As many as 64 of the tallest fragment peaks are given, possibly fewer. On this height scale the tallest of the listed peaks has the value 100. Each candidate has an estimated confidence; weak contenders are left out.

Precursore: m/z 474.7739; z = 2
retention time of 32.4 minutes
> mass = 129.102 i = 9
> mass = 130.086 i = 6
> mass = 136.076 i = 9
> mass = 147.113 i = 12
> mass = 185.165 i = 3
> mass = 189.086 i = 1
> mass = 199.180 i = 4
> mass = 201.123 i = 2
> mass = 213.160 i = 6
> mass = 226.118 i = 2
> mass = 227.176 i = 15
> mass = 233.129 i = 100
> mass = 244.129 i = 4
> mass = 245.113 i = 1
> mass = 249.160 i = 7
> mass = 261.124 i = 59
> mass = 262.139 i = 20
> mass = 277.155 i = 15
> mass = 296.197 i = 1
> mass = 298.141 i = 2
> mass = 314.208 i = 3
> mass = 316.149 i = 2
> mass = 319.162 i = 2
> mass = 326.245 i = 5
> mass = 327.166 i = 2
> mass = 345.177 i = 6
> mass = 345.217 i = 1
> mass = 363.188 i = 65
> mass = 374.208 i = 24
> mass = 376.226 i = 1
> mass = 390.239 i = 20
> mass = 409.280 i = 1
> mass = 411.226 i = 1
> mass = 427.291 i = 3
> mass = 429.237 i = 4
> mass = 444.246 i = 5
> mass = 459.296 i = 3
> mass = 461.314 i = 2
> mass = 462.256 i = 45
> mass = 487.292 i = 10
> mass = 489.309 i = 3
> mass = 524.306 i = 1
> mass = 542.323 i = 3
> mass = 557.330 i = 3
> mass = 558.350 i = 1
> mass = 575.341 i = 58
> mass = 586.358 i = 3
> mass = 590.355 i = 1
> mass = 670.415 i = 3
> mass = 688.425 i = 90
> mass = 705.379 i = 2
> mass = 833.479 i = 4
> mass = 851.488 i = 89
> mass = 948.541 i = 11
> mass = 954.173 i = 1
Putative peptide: PYILVTDK
How sure: 99%
Elemental formula: C45H73N9O13; Precursor mass error: +0.5 ppm; Cleavages seen: 7 of 7; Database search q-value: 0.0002; Order taken from the database: none
Assigned peaks:
- 129.102: y1-H2O
- 130.086: y1-NH3
- 136.076: immonium Y
- 147.113: y1
- 185.165: internal LV-CO
- 199.180: internal IL-CO
- 201.123: internal VT
- 213.160: internal LV
- 227.176: internal IL
- 233.129: a2
- 244.129: y2-H2O
- 245.113: y2-NH3
- 249.160: internal YI-CO
- 261.124: b2
- 262.139: y2
- 277.155: internal YI
- 296.197: internal LVT-H2O
- 298.141: internal VTD-H2O
- 314.208: internal LVT
- 316.149: internal VTD
- 326.245: internal ILV
- 345.177: y3-H2O
- 363.188: y3
- 374.208: b3
- 390.239: internal YIL
- 427.291: internal ILVT
- 429.237: internal LVTD
- 444.246: y4-H2O
- 459.296: a4
- 462.256: y4
- 487.292: b4
- 489.309: internal YILV
- 557.330: y5-H2O
- 575.341: y5
- 586.358: b5
- 670.415: y6-H2O
- 688.425: y6
- 833.479: y7-H2O
- 851.488: y7
- 948.541: p

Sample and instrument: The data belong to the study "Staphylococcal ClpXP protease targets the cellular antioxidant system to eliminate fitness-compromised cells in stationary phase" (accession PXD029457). The sample was prepared from Staphylococcus aureus. Peptides were produced with trypsin as the protease. Recorded on Orbitrap Fusion Lumos.